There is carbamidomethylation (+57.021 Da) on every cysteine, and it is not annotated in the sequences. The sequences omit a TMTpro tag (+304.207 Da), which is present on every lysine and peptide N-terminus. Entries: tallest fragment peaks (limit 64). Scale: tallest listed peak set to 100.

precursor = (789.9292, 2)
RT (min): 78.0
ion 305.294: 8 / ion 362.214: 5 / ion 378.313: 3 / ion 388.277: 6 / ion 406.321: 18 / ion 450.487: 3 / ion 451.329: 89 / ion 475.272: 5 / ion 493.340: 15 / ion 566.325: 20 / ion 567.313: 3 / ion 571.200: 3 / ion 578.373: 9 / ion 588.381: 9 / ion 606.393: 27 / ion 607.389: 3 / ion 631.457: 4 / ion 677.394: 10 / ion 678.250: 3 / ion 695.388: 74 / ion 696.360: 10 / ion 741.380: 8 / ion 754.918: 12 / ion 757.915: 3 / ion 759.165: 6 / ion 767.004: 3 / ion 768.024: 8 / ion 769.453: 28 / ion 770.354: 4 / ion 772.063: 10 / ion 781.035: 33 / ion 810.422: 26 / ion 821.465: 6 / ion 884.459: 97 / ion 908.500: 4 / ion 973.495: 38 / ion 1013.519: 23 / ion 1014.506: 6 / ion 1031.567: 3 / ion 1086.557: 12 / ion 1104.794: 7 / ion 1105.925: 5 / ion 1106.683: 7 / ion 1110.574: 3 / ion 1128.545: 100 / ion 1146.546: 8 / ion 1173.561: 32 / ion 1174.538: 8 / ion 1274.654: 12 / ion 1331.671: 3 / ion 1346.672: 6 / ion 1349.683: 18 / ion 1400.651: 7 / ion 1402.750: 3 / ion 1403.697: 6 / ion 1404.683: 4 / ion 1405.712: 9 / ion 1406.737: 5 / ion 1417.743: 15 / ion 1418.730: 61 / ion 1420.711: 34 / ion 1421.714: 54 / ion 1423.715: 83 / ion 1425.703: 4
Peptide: TSLYDEDK
How sure: 99%
Not ruled out: none found
Elemental formula: C57[13C]14H113N11[15N]4O24 | Backbone bonds with an ion: 7 of 7 | From protein: Acetyl-CoA carboxylase 1 (ACACA, Q13085) | Residues: 1272-1279 | Organism: Homo sapiens | Observed mass: 1577.844 Da | Stretches of unproven order: none
Peak identities: {"y1": 451.33, "b2-H2O": 475.27, "y2": 566.33, "a3": 578.37, "b3-H2O": 588.38, "b3": 606.39, "b3 iso1": 607.39, "y3-H2O": 677.39, "y3": 695.39, "b4": 769.45, "y4": 810.42, "b5": 884.46, "y5": 973.50, "b6": 1013.52, "b6 iso1": 1014.51, "y6": 1086.56, "b7-H2O": 1110.57, "b7": 1128.55, "y7": 1173.56}

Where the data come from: Sample origin: Homo sapiens. The peptides come from proteins digested with trypsin. These are CID spectra acquired on Q Exactive HF.